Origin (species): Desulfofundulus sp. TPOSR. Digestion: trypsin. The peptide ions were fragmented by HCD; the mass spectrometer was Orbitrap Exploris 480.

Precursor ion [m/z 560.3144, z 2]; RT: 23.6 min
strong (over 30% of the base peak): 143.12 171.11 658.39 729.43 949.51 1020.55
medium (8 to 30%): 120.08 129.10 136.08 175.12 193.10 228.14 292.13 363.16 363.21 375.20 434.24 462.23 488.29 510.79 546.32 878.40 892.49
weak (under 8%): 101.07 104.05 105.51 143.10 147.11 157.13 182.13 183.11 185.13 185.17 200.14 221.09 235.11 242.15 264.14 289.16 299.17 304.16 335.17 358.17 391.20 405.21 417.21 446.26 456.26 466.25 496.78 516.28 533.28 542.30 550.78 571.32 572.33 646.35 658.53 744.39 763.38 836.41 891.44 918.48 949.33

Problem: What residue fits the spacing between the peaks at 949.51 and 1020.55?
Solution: The residue matching the gap of 71.04 is alanine (A), residue mass 71.04.

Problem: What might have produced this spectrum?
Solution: VAGYAVALAER (99%)

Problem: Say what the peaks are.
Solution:
949.51	y9
729.43	y7
658.39	y6
171.11	b2
143.12	a2
1020.55	y10
228.14	b3
136.08	immonium Y
892.49	y8
193.10	int. GY-CO
488.29	y4
292.13	int. AGY
175.12	y1
375.20	y3
462.23	b5
434.24	a5
221.09	int. GY
391.20	b4
304.16	y2
358.17	y3-NH3
185.13	int. AL
200.14	a3
242.15	int. AVA
235.11	int. YA
466.25	y9-H2O++
542.30	y5-NH3
405.21	int. YAVA
157.13	int. AL-CO

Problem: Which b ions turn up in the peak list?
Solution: b2, b3, b4 and b5.

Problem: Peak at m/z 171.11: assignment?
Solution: m/z 171.11 is due to b2, that is, the first 2 residues (VA), charge 1+.